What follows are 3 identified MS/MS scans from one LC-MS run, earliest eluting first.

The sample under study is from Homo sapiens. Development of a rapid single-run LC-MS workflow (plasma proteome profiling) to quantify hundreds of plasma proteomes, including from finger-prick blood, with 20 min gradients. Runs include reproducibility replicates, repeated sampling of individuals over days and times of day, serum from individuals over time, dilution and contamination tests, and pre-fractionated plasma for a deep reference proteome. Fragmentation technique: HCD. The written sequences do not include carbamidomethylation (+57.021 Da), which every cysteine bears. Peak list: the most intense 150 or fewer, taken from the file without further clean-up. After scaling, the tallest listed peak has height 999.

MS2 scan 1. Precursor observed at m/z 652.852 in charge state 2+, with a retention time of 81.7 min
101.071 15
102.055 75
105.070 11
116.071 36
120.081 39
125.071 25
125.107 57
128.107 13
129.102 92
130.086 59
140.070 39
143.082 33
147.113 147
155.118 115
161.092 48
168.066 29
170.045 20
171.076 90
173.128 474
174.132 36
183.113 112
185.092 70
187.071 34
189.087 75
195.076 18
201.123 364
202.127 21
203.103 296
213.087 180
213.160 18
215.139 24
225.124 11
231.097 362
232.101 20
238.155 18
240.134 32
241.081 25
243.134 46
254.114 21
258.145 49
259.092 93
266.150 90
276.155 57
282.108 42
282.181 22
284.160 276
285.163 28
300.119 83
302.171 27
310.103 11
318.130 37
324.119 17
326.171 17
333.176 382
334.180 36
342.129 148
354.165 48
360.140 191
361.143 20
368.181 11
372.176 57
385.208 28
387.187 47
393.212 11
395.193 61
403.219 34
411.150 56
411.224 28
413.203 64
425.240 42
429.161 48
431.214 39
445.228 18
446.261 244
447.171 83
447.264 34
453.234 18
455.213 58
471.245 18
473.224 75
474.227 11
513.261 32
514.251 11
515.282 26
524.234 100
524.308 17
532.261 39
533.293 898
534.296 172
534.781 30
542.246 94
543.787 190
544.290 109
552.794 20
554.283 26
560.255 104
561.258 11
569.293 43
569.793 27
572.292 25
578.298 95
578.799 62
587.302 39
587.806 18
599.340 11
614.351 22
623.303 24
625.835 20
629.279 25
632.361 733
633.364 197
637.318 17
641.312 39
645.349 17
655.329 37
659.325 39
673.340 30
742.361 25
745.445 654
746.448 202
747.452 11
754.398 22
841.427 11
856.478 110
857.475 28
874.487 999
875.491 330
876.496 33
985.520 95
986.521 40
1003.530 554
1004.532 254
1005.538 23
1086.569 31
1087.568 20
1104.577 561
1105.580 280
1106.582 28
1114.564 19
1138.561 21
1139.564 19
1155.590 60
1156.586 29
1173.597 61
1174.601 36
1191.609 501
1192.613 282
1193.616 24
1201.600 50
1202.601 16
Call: LSTEELVSLGEK (99%)
Mods: none
Backbone bonds with an ion: 11 of 11
Precursor neutral mass: 1303.689 Da
Stretches of unproven order: none
Interpreted peaks: 102.055 (immonium E); 129.102 (y1-H2O+); 130.086 (y1-NH3+); 147.113 (y1+); 161.092 (internal ST-CO); 171.076 (internal ST-H2O); 173.128 (a2+); 174.132 (a2+ isotope); 183.113 (b2-H2O+); 187.071 (internal GE); 189.087 (internal ST); 201.123 (b2+); 202.127 (b2+ isotope); 203.103 (internal TE-CO); 213.087 (internal TE-H2O); 213.160 (internal LV); 215.139 (internal EL-CO); 225.124 (internal EL-H2O); 231.097 (internal TE); 232.101 (internal TE isotope); 241.081 (internal EE-H2O); 243.134 (internal EL); 258.145 (y2-H2O+); 259.092 (internal EE); 276.155 (y2+); 284.160 (b3-H2O+); 285.163 (b3-H2O+ isotope); 300.119 (internal STE-H2O); 302.171 (b3+); 318.130 (internal STE); 333.176 (y3+); 334.180 (y3+ isotope); 342.129 (internal TEE-H2O); 354.165 (internal EEL-H2O); 360.140 (internal TEE); 361.143 (internal TEE isotope); 372.176 (internal EEL); 387.187 (internal SLGE); 403.219 (a4+); 413.203 (b4-H2O+); 431.214 (b4+); 446.261 (y4+); 447.171 (internal STEE); 447.264 (y4+ isotope); 471.245 (internal EELV); 473.224 (internal TEEL); 474.227 (internal TEEL isotope); 515.282 (y5-H2O+); 532.261 (a5+); 533.293 (y5+); 534.296 (y5+ isotope); 542.246 (b5-H2O+); 543.787 (y10-H2O++); 544.290 (y10-H2O++ isotope); 552.794 (y10++); 560.255 (b5+); 561.258 (b5+ isotope); 587.302 (y11-H2O++); 587.806 (y11-H2O++ isotope); 614.351 (y6-H2O+); 632.361 (y6+); 633.364 (y6+ isotope); 645.349 (a6+); 655.329 (b6-H2O+); 673.340 (b6+); 745.445 (y7+); 746.448 (y7+ isotope); 747.452 (y7+ 2nd isotope); 754.398 (b7-H2O+); 841.427 (b8-H2O+); 856.478 (y8-H2O+); 857.475 (y8-H2O+ isotope); 874.487 (y8+); 875.491 (y8+ isotope); 876.496 (y8+ 2nd isotope); 985.520 (y9-H2O+); 986.521 (y9-H2O+ isotope); 1003.530 (y9+); 1004.532 (y9+ isotope); 1005.538 (y9+ 2nd isotope); 1086.569 (y10-H2O+); 1087.568 (y10-H2O+ isotope); 1104.577 (y10+); 1105.580 (y10+ isotope); 1106.582 (y10+ 2nd isotope); 1173.597 (y11-H2O+); 1174.601 (y11-H2O+ isotope); 1191.609 (y11+); 1192.613 (y11+ isotope); 1193.616 (y11+ 2nd isotope)

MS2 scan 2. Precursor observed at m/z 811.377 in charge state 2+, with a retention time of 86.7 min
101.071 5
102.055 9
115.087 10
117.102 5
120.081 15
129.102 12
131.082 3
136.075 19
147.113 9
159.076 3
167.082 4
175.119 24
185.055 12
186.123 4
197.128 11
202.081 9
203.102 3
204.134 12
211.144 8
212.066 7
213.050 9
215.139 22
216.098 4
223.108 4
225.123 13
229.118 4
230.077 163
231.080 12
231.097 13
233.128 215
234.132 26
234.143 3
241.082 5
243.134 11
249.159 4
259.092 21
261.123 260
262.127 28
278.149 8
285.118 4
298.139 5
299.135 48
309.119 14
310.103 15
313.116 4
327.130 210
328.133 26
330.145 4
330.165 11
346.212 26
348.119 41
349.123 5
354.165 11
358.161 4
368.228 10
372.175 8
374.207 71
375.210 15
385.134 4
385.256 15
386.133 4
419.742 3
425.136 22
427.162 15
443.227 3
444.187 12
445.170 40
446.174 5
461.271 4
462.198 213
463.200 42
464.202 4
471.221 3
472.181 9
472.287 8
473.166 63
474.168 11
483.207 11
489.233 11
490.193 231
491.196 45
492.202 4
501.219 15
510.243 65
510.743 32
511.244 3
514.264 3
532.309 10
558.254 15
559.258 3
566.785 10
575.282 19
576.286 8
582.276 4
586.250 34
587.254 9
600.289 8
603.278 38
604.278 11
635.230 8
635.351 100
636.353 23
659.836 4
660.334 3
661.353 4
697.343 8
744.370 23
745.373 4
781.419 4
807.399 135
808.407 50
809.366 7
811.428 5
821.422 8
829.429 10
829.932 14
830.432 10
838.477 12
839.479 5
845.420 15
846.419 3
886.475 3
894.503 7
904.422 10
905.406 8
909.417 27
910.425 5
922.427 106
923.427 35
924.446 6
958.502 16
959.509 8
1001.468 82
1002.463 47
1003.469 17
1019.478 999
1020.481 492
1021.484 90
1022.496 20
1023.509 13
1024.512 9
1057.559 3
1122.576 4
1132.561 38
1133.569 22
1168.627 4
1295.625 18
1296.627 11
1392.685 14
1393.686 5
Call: DNPYIPN(deam)GDYSPLR (99%)
Mods: deamidation on N7
Backbone bonds with an ion: 10 of 13
Precursor neutral mass: 1620.739 Da
Stretches of unproven order: D1-N2, G8-D9, P12-L13
Interpreted peaks: 136.075 (immonium Y); 175.119 (y1+); 202.081 (a2+); 211.144 (internal IP); 212.066 (b2-H2O+); 213.050 (b2-NH3+); 230.077 (b2+); 231.080 (b2+ isotope); 233.128 (internal PY-CO); 234.132 (internal PY-CO isotope); 261.123 (internal PY); 262.127 (internal PY isotope); 299.135 (a3+); 309.119 (b3-H2O+); 310.103 (b3-NH3+); 327.130 (b3+); 328.133 (b3+ isotope); 368.228 (y3-NH3+); 374.207 (internal PYI); 375.210 (internal PYI isotope); 385.134 (internal PN(deam)GD); 385.256 (y3+); 462.198 (a4+); 463.200 (a4+ isotope); 464.202 (a4+ 2nd isotope); 472.181 (b4-H2O+); 472.287 (y4+); 473.166 (b4-NH3+); 474.168 (b4-NH3+ isotope); 489.233 (internal YIPN(deam)); 490.193 (b4+); 491.196 (b4+ isotope); 492.202 (b4+ 2nd isotope); 510.243 (y9++); 510.743 (y9++ isotope); 511.244 (y9++ 2nd isotope); 566.785 (y10++); 575.282 (a5+); 576.286 (a5+ isotope); 586.250 (b5-NH3+); 587.254 (b5-NH3+ isotope); 603.278 (b5+); 604.278 (b5+ isotope); 635.230 (internal PN(deam)GDYS); 635.351 (y5+); 636.353 (y5+ isotope); 807.399 (y7+); 808.407 (y7+ isotope); 904.422 (y8-H2O+); 905.406 (y8-NH3+); 922.427 (y8+); 923.427 (y8+ isotope); 1001.468 (y9-H2O+); 1002.463 (y9-H2O+ isotope); 1003.469 (y9-H2O+ 2nd isotope); 1019.478 (y9+); 1020.481 (y9+ isotope); 1021.484 (y9+ 2nd isotope); 1022.496 (y9+ 3rd isotope); 1132.561 (y10+); 1133.569 (y10+ isotope); 1295.625 (y11+); 1296.627 (y11+ isotope); 1392.685 (y12+); 1393.686 (y12+ isotope)

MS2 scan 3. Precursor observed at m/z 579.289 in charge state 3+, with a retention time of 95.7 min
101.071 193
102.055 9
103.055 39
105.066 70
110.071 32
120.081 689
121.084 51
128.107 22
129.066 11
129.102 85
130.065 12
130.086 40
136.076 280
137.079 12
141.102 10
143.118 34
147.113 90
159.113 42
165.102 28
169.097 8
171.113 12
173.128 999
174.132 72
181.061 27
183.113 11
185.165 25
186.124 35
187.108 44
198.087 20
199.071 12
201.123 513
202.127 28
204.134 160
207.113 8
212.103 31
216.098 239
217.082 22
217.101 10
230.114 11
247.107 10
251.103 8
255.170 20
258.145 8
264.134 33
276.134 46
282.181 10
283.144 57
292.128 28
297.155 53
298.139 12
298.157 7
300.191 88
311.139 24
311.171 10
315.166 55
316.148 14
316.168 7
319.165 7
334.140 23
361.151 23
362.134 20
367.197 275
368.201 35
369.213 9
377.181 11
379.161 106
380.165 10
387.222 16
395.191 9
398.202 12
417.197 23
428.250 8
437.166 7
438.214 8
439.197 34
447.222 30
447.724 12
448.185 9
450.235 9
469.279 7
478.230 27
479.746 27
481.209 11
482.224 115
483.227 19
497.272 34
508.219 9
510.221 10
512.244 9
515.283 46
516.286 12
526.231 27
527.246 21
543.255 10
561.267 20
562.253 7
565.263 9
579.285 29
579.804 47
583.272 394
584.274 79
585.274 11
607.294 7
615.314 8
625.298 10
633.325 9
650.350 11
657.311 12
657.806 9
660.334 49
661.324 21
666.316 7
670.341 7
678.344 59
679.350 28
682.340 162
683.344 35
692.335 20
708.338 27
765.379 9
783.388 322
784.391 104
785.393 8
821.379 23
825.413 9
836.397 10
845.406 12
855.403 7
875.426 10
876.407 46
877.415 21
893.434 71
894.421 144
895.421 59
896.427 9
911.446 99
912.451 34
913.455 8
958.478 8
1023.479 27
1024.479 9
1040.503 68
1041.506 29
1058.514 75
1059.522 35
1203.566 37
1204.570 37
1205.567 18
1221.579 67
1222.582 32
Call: SLVSQYFQTVTDYGK (99%)
Mods: none
Backbone bonds with an ion: 13 of 14
Precursor neutral mass: 1734.845 Da
Stretches of unproven order: S1-L2
Interpreted peaks: 101.071 (immonium Q); 120.081 (immonium F); 121.084 (immonium F isotope); 129.102 (y1-H2O+); 130.086 (y1-NH3+); 136.076 (immonium Y); 137.079 (immonium Y isotope); 147.113 (y1+); 173.128 (a2+); 174.132 (a2+ isotope); 183.113 (b2-H2O+); 186.124 (y2-H2O+); 187.108 (y2-NH3+); 198.087 (internal SQ-H2O); 199.071 (internal TD-H2O); 201.123 (b2+); 202.127 (b2+ isotope); 204.134 (y2+); 212.103 (internal QT-H2O); 216.098 (internal SQ); 217.082 (internal TD); 217.101 (internal SQ isotope); 230.114 (internal QT); 264.134 (internal QY-CO); 276.134 (internal FQ); 282.181 (b3-H2O+); 283.144 (internal YF-CO); 292.128 (internal QY); 297.155 (internal VSQ-H2O); 298.139 (internal VTD-H2O); 298.157 (internal VSQ-H2O isotope); 300.191 (b3+); 311.139 (internal YF); 315.166 (internal VSQ); 316.148 (internal VTD); 316.168 (internal VSQ isotope); 361.151 (internal SQY-H2O); 367.197 (y3+); 368.201 (y3+ isotope); 369.213 (b4-H2O+); 377.181 (internal FQT); 379.161 (internal SQY); 380.165 (internal SQY isotope); 387.222 (b4+); 417.197 (internal TVTD); 428.250 (internal LVSQ); 437.166 (internal TDYG); 439.197 (internal QYF); 447.222 (y8-H2O++); 447.724 (y8-H2O++ isotope); 478.230 (internal VSQY); 482.224 (y4+); 483.227 (y4+ isotope); 497.272 (b5-H2O+); 515.283 (b5+); 516.286 (b5+ isotope); 526.231 (internal SQYF); 565.263 (y5-H2O+); 579.285 (precursor+++); 583.272 (y5+); 584.274 (y5+ isotope); 585.274 (y5+ 2nd isotope); 650.350 (a6+); 660.334 (b6-H2O+); 661.324 (b6-NH3+); 666.316 (y11-H2O++); 678.344 (b6+); 679.350 (b6+ isotope); 682.340 (y6+); 683.344 (y6+ isotope); 765.379 (y7-H2O+); 783.388 (y7+); 784.391 (y7+ isotope); 785.393 (y7+ 2nd isotope); 825.413 (b7+); 893.434 (y8-H2O+); 894.421 (y8-NH3+); 895.421 (y8-NH3+ isotope); 896.427 (y8-NH3+ 2nd isotope); 911.446 (y8+); 912.451 (y8+ isotope); 913.455 (y8+ 2nd isotope); 1040.503 (y9-H2O+); 1041.506 (y9-H2O+ isotope); 1058.514 (y9+); 1059.522 (y9+ isotope); 1203.566 (y10-H2O+); 1204.570 (y10-H2O+ isotope); 1205.567 (y10-H2O+ 2nd isotope); 1221.579 (y10+); 1222.582 (y10+ isotope)